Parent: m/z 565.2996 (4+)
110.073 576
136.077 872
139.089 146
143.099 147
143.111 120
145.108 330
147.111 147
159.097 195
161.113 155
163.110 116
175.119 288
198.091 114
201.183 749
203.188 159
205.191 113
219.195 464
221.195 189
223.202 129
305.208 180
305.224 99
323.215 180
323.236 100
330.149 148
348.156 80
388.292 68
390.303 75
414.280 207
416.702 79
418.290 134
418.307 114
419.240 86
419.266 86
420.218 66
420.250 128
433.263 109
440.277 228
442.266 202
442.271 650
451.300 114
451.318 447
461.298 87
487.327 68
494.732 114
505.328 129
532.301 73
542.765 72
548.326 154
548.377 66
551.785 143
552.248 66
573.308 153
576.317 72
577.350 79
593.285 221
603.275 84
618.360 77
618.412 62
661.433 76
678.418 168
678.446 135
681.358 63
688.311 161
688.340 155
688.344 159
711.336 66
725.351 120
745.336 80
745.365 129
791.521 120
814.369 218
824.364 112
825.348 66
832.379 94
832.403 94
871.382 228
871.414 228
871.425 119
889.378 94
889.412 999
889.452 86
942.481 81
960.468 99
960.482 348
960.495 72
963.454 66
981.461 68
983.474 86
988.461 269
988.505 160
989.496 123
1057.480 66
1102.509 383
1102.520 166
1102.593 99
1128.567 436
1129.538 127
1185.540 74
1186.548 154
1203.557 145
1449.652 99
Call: [iTRAQ8plex]-HMDGSGVNTYTLINK[iTRAQ8plex]
Confidence in the match: 0.99
Mods: an iTRAQ 8-plex tag on the N-terminus and an iTRAQ 8-plex tag on K15 | Error: -13.0 ppm | Matched intensity: 38% | Bonds covered: 11 of 14 | Residues the ladder does not order: V7-N8, Y10-T11, I13-N14
Peaks accounted for: 451.318 y1, 678.446 y3, 791.521 y4, 442.271 b1, 573.308 b2, 688.340 b3, 745.365 b4, 832.403 b5, 416.702 b5++, 889.412 b6, 1102.520 b8, 1203.557 b9, 548.326 y2-NH3, 814.369 b5-H2O, 871.414 b6-H2O, 542.765 b8-H2O++, 1185.540 b9-H2O, 1186.548 b9-NH3, 593.285 b9-H2O++, 1449.652 b11-H2O, 725.351 b11-H2O++, 414.280 a1, 442.266 int(TLIN), 110.073 Imm-H, 136.077 Imm-Y

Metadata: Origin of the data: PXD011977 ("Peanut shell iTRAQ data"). This sample is of Arachis hypogaea origin. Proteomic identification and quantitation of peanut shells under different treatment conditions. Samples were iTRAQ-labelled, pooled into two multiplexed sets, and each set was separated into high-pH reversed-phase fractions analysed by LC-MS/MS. Conditions of this sample: run type: fraction series; material: shell; extract: high-pH reversed-phase peptide fraction; itraq channels: mixed treatment conditions. The proteins underwent trypsin digestion. The instrument used was TripleTOF 5600.